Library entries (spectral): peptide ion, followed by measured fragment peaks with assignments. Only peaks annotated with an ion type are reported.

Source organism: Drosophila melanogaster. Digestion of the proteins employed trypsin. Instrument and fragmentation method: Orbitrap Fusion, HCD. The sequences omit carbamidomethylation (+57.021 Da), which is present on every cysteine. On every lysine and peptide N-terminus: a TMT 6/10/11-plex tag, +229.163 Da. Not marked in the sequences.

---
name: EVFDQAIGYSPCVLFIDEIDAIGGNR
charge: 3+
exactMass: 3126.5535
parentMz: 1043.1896
Mz: [120.081,136.075,175.119,230.170,258.090,357.158,403.204,458.281,587.325,605.350,720.376,848.434,919.476,926.470,944.487,1032.555,1059.501,1089.582,1172.586,1319.666,1875.943]
ab: [41,61,74,73,29,49,39,39,69,36,59,57,100,34,73,49,38,53,37,40,30]
label: ["imm F","imm Y","y1","whole tag","internal-PC","internal-PCV","y4","b2","y6","b3","b4","b5","b6","y9-H2O","y9","b7","y10","b8","y11","y12","y17"]
Est. probability: 0.99